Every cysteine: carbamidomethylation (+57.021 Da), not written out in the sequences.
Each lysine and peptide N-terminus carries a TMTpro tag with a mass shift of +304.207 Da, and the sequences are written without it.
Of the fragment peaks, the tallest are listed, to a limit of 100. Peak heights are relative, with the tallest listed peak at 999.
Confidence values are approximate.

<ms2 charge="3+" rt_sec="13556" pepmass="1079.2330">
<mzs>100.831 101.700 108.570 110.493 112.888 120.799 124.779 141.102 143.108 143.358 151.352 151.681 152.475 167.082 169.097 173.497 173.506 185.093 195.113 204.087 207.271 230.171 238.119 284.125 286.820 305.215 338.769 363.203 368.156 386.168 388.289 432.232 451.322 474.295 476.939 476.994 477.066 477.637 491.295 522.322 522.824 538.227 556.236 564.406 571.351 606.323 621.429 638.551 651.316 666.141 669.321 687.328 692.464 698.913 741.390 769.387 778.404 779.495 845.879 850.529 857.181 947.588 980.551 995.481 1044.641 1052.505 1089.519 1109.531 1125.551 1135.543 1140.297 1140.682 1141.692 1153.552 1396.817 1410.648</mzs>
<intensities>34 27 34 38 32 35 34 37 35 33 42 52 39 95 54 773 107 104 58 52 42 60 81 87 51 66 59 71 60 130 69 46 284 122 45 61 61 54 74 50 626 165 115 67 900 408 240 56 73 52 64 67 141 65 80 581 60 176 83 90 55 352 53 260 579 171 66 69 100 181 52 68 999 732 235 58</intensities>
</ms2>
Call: WDYPEGTPSGGSSTLPSAPPPASAGLK
Reliability: 0.99
Next best: nothing close
Mass error: +2.4 ppm; Explained intensity: 71%; Backbone bonds with an ion: 16 of 26; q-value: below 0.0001; Taxon: Mus musculus; Order not shown by the fragments: P4-E5, P8-L15, P16-A18
Assignments: internal AP-CO 141.102, internal PS-H2O 167.082, internal AP 169.097, internal PS 185.093, internal PP 195.113, internal PEG 284.125, whole tag 305.215, internal APPP 363.203, internal PSGGS 386.168, y1 451.322, y7^2 474.295, b1 491.295, y8^2 522.824, y2 564.406, y9^2 571.351, b2 606.323, y3 621.429, y4 692.464, y12^2 698.913, a3 741.390, b3 769.387, y5 779.495, y6 850.529, y7 947.588, b5 995.481, y8 1044.641, b6 1052.505, a7 1125.551, b7-H2O 1135.543, y9 1141.692, b7 1153.552, y12 1396.817

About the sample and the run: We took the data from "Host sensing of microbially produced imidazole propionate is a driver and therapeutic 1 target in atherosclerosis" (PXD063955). Species sampled: Mus musculus. enzyme=trypsin. Spectra were recorded on Orbitrap Fusion using HCD fragmentation.